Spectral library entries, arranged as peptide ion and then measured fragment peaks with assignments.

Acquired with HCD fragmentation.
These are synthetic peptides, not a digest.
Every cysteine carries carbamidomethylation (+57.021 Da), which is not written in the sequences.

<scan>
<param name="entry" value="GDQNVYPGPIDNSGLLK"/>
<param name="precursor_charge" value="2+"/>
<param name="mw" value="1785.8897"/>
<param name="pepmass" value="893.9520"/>
<productMz>1110.61 1273.68 514.23 1013.57 774.36 497.20 631.38 415.16 469.20 632.27 956.54 746.41 243.11 660.26 480.17 677.29 486.23 887.45 398.13 480.25 964.51 851.43 1093.60 1092.60 301.11 214.12 325.15 555.81 136.08 342.18 1015.53 443.19 533.20 637.34 823.43 244.09 330.17 147.11 365.22 1128.62 173.13 452.17 129.10 120.08 186.12 517.33 477.23 201.12 1256.66 355.16 659.28 226.08 479.19 297.15 496.21 834.40 930.46 101.07 337.22 260.20 173.06 460.22 936.52 462.16 1255.68 929.46 358.13 380.12 451.19 397.15 643.22 578.22 370.13 642.24 365.15 399.19 982.53 615.24 614.25 487.22 594.29 649.29 280.13 434.17 1127.59 641.32 283.10 757.35 515.24 459.21 464.18 681.32 1372.74 470.20 430.30 336.12 277.12 793.92 304.13 372.18</productMz>
<I>1.00 0.28 0.22 0.21 0.16 0.16 0.15 0.13 0.12 0.12 0.10 0.09 0.08 0.08 0.08 0.08 0.07 0.07 0.07 0.07 0.07 0.06 0.06 0.06 0.06 0.06 0.05 0.05 0.05 0.05 0.04 0.04 0.04 0.04 0.04 0.04 0.04 0.04 0.04 0.04 0.04 0.04 0.04 0.04 0.04 0.04 0.04 0.04 0.04 0.04 0.04 0.04 0.03 0.03 0.03 0.03 0.03 0.03 0.03 0.03 0.03 0.03 0.03 0.03 0.03 0.03 0.03 0.03 0.03 0.03 0.03 0.03 0.03 0.03 0.03 0.03 0.03 0.03 0.02 0.02 0.02 0.02 0.02 0.02 0.02 0.02 0.02 0.02 0.02 0.02 0.02 0.02 0.02 0.02 0.02 0.02 0.02 0.02 0.02 0.02</I>
<annotation>"y11" "y12" "b5" "y10" "" "b5-17" "y6" "b4" "" "" "y9" "y7" "internal QN" "b6-17" "" "b6" "a5" "" "b4-17" "internal PGPID" "" "" "y11-18 M+1" "y11-18" "b3" "internal NV" "" "y11^2" "immonium Y" "internal QNV" "" "" "" "y12^2" "" "internal DQ" "" "y1" "internal PGPI" "" "" "" "y1-18" "" "internal NV-28" "y5" "" "" "" "" "b6-18" "" "" "" "b5-18" "" "" "immonium Q" "" "y2" "b2" "" "" "" "" "" "internal DQN" "" "" "b4-18" "" "" "" "" "" "" "" "" "" "" "internal PGPIDN" "a6" "" "" "" "" "b3-18" "" "" "" "" "" "y13" "" "y4" "" "" "" "" ""</annotation>
</scan>
ID confidence: confident, 99%

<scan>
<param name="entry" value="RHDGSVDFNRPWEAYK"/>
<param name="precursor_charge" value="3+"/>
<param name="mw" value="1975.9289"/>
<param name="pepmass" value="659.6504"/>
<productMz>798.87 834.39 901.92 147.11 136.08 767.34 129.10 915.92 820.39 310.18 130.09 605.80 409.19 784.88 592.78 734.35 653.98 381.21 586.39 790.36 924.93 384.17 825.87 793.39 120.08 893.42 720.35 901.44 175.12 157.11 642.32 776.36 830.39 750.31 510.25 966.37 653.65 292.17 553.25 907.40 1064.50 948.38 110.07 910.92 842.40 201.12 811.88 924.44 294.17 652.32 975.50 641.31 1036.49 532.91 413.18 624.31 578.79 331.20 833.90 130.07 312.66 663.29 484.22 661.33 112.09 1090.58 725.84 1119.54 807.40 917.44 959.45 213.09 435.16 171.11 760.40 1259.58 1006.45 1118.56 171.15 696.34 711.84 199.11 1167.52 207.11 807.87 199.14 789.86 584.27 243.11 1020.48 185.09 215.14 1005.46 630.31 1395.66 825.39 1188.55 317.66 1278.52 129.11</productMz>
<I>1.00 0.95 0.59 0.53 0.51 0.50 0.45 0.45 0.40 0.33 0.33 0.31 0.30 0.26 0.19 0.18 0.17 0.16 0.16 0.12 0.12 0.12 0.11 0.10 0.10 0.10 0.09 0.09 0.09 0.09 0.08 0.07 0.07 0.07 0.07 0.07 0.07 0.06 0.06 0.06 0.06 0.06 0.06 0.06 0.06 0.06 0.05 0.05 0.05 0.05 0.05 0.05 0.05 0.04 0.04 0.04 0.04 0.04 0.04 0.04 0.04 0.04 0.04 0.04 0.04 0.04 0.03 0.03 0.03 0.03 0.03 0.03 0.03 0.03 0.03 0.03 0.03 0.03 0.03 0.03 0.03 0.03 0.03 0.03 0.03 0.03 0.03 0.03 0.03 0.03 0.03 0.03 0.03 0.03 0.03 0.03 0.03 0.03 0.03 0.03</I>
<annotation>"b13^2" "b14^2" "y15-18^2" "y1" "immonium Y" "b7" "y1-18" "b15^2" "" "y2" "y1-17" "y9^2" "b3" "y13^2" "b10^2" "b12^2" "precursor-17^3" "y3" "" "b13-17^2" "" "b7^2" "b14-17^2" "y6" "immonium F" "" "" "" "" "" "" "y6-17" "" "b7-17" "y4" "" "precursor-18^3" "y2-18" "b5" "b15-17^2" "" "" "immonium H" "y15^2" "y14^2" "" "" "" "b2" "b6" "" "b11^2" "" "" "internal PWE" "" "" "" "" "" "" "" "internal PWEA" "" "immonium R-17" "" "b12-17^2" "" "" "" "" "" "" "" "" "" "" "" "" "" "" "" "b10-17" "" "" "" "b13-18^2" "b10-17^2" "" "" "" "" "" "" "" "" "" "b6-18^2" "" "a1"</annotation>
</scan>
ID confidence: confident, 99%